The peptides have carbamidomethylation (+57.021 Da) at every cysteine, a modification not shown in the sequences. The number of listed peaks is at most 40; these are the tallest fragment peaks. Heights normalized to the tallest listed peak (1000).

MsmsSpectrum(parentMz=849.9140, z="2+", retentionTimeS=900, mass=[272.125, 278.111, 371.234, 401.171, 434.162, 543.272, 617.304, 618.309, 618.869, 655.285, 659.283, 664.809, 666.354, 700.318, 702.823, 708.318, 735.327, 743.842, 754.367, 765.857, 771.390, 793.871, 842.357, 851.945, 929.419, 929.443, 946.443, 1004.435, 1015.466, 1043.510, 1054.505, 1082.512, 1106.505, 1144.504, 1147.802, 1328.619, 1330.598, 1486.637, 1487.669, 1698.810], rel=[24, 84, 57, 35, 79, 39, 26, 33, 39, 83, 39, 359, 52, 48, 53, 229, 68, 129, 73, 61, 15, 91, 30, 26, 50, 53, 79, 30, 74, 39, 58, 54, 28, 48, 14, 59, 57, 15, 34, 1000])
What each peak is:
- 272.125: int SPS
- 371.234: b4
- 617.304: y4
- 664.809: y11++
- 666.354: b7-H2O
- 708.318: y12++
- 735.327: y13-NH3++
- 743.842: y13++
- 754.367: y5
- 771.390: b8
- 1015.466: y8
- 1082.512: b11
- 1144.504: y9
- 1328.619: y11
- 1698.810: parent
First choice: IVASPSESSSHWQQR, probability 99%
Formula: C72H111N23O25 | Error: +0.8 ppm | Share of listed intensity explained: 65% | Cleavages seen: 8 of 14 | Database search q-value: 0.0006 | Protein: Sulfite oxidase (CHLRE_04g217929v5, A8JEP4) | Measured neutral mass: 1697.813 Da

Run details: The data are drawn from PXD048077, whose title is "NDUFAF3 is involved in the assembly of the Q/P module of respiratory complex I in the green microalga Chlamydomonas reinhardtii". Taxonomy: Chlamydomonas reinhardtii. The study asks how mitochondrial complex I, including the ferredoxin bridge and carbonic anhydrase domain, is assembled in Chlamydomonas reinhardtii, focusing on the assembly factor NDUFAF3. Mitochondria from a strain with C-terminally 3xFLAG-tagged NDUFAF3 were used for anti-FLAG immunoprecipitations, compared with wild-type mitochondria. Protein G immunoprecipitations with or without TYKY antibodies were also run, and interacting proteins were identified by mass spectrometry. Sample details: material: purified mitochondria; extract: immunoprecipitation eluate. Digestion enzyme: trypsin. MS instrument: Q Exactive.